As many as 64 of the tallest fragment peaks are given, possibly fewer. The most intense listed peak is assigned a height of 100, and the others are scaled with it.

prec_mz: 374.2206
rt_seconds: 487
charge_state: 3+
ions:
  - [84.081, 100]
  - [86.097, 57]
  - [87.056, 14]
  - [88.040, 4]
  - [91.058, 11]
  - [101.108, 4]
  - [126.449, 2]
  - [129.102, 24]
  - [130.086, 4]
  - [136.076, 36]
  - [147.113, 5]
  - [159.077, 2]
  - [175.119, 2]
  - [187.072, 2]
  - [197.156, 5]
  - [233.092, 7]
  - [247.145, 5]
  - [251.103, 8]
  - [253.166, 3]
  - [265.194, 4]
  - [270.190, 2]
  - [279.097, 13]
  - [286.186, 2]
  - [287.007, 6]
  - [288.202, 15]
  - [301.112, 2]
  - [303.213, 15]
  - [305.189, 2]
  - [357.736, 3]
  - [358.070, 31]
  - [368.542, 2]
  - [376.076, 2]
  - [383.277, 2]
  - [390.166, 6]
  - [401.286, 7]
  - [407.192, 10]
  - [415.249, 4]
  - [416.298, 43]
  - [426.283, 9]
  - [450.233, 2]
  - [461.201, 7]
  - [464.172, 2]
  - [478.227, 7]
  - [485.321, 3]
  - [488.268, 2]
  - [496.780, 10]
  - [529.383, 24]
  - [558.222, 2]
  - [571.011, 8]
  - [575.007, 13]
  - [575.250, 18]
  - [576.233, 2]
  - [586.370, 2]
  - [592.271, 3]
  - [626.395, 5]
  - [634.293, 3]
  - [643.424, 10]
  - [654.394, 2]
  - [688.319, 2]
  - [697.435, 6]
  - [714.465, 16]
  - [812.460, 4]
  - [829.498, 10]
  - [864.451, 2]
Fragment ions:
| m/z | ion |
|---|---|
| 147.11 | y1 |
| 303.21 | y2 |
| 416.30 | y3 |
| 529.38 | y4 |
| 265.19 | y4++ |
| 643.42 | y5 |
| 714.47 | y6 |
| 357.74 | y6++ |
| 829.50 | y7 |
| 415.25 | y7++ |
| 496.78 | y8++ |
| 407.19 | b3 |
| 478.23 | b4 |
| 592.27 | b5 |
| 129.10 | y1-H2O |
| 130.09 | y1-NH3 |
| 286.19 | y2-NH3 |
| 626.40 | y5-NH3 |
| 697.44 | y6-NH3 |
| 812.46 | y7-NH3 |
| 488.27 | y8-NH3++ |
| 390.17 | b3-NH3 |
| 461.20 | b4-NH3 |
| 575.25 | b5-NH3 |
| 101.11 | a1 |
| 450.23 | a4 |
| 368.54 | precursor-NH3+++ |
| 159.08 | internal DA-CO |
| 187.07 | internal DA |
| 251.10 | internal YD-CO |
| 279.10 | internal YD |
| 301.11 | internal DAN |
| 383.28 | internal LIR |
| 84.08 | imm. K-NH3 |
| 86.10 | imm. L/I |
| 87.06 | imm. N |
| 88.04 | imm. D |
| 136.08 | imm. Y |
Match: KYDANLIRK 99%
PTMs: none
Elemental formula: C50H85N15O14
Error: -0.1 ppm
Intensity explained: 77%

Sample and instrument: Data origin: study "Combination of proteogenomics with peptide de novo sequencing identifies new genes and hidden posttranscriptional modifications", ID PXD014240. The sample under study is from Sordaria macrospora. The sample: strain: R19027 (wild type); genotype: wild type; genome: PRJNA391581; material: mycelium; time: 7 days; medium: BMM liquid medium; method: trypsin digestion, pH 8. Digestion protease: trypsin.